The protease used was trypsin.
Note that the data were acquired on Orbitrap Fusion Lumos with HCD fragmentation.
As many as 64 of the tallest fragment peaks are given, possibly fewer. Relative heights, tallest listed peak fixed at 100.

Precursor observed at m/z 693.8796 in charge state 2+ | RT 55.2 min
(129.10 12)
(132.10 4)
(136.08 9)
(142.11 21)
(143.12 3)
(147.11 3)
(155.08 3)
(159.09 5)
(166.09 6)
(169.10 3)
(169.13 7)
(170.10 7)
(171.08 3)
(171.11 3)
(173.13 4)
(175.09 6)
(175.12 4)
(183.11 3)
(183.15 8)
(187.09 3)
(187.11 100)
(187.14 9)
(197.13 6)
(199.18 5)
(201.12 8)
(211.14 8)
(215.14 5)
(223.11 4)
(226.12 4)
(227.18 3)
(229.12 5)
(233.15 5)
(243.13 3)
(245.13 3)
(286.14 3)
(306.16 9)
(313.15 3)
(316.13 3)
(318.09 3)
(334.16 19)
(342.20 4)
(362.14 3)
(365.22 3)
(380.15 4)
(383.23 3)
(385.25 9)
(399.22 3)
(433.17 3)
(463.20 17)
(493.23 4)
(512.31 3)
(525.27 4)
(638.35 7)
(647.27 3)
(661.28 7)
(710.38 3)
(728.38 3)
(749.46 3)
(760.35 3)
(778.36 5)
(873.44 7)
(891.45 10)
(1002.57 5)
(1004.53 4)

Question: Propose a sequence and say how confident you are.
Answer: LLDAVDTYIPVPA
Assignment confidence: almost certain, 99%

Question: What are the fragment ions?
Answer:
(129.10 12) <n/a>
(132.10 4) <n/a>
(136.08 9) <imm(Y)>
(142.11 21) <n/a>
(143.12 3) <n/a>
(147.11 3) <n/a>
(155.08 3) <n/a>
(159.09 5) <n/a>
(166.09 6) <n/a>
(169.10 3) <y2-H2O>
(169.13 7) <n/a>
(170.10 7) <n/a>
(171.08 3) <n/a>
(171.11 3) <n/a>
(173.13 4) <n/a>
(175.09 6) <n/a>
(175.12 4) <n/a>
(183.11 3) <n/a>
(183.15 8) <n/a>
(187.09 3) <n/a>
(187.11 100) <y2>
(187.14 9) <n/a>
(197.13 6) <n/a>
(199.18 5) <a2>
(201.12 8) <n/a>
(211.14 8) <n/a>
(215.14 5) <n/a>
(223.11 4) <n/a>
(226.12 4) <n/a>
(227.18 3) <b2>
(229.12 5) <n/a>
(233.15 5) <n/a>
(243.13 3) <n/a>
(245.13 3) <n/a>
(286.14 3) <int(DAV)>
(306.16 9) <n/a>
(313.15 3) <n/a>
(316.13 3) <n/a>
(318.09 3) <n/a>
(334.16 19) <n/a>
(342.20 4) <b3>
(362.14 3) <int(DTY-H2O)>
(365.22 3) <y4-H2O>
(380.15 4) <int(DTY)>
(383.23 3) <y4>
(385.25 9) <n/a>
(399.22 3) <int(LDAV)>
(433.17 3) <n/a>
(463.20 17) <n/a>
(493.23 4) <int(DTYI)>
(512.31 3) <b5>
(525.27 4) <n/a>
(638.35 7) <n/a>
(647.27 3) <n/a>
(661.28 7) <n/a>
(710.38 3) <b7-H2O>
(728.38 3) <b7>
(749.46 3) <n/a>
(760.35 3) <n/a>
(778.36 5) <n/a>
(873.44 7) <b8-H2O>
(891.45 10) <b8>
(1002.57 5) <n/a>
(1004.53 4) <b9>